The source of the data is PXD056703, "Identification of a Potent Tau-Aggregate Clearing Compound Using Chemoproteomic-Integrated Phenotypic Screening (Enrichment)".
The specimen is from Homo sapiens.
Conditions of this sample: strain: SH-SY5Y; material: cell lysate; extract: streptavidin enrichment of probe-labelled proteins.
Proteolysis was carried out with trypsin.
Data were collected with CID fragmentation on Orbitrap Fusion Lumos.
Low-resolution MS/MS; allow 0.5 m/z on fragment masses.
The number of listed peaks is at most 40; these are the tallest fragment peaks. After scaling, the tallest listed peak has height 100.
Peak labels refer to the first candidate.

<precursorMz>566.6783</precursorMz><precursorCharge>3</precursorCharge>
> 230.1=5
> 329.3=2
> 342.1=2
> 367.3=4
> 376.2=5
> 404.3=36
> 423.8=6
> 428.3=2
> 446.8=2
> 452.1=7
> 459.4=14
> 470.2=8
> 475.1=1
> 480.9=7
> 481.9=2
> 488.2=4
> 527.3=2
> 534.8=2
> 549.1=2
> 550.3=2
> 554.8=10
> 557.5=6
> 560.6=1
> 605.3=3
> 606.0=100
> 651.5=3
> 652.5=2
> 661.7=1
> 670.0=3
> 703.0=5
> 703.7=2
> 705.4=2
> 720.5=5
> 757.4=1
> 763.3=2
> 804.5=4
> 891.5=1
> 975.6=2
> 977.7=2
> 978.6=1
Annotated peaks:
- 376.2: y1
- 367.3: y2^2+
- 423.8: y3^2+
- 459.4: y4^2+
- 557.5: y6^2+
- 606.0: y7^2+
- 404.3: y7^3+
- 670.0: y8^2+
- 720.5: y9^2+
- 480.9: y9^3+
- 488.2: b4
- 470.2: b4-H2O
First choice: EETQPPVALK(+229.16)K(+229.16)
Confidence: confident, 99%
Modifications: a TMT 6/10/11-plex tag on K10 and a TMT 6/10/11-plex tag on K11 | Chemical formula: C71[13C]8H134N16[15N]2O22 | Precursor error: +0.1 ppm | Matched intensity: 73% | Backbone bonds with an ion: 8 of 10 | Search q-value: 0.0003 | Source protein: SERPINE1 mRNA-binding protein 1 (SERBP1, Q8NC51) | Position in protein: 93-103 | Precursor neutral mass: 1697.013 Da | Order taken from the database: P6-V7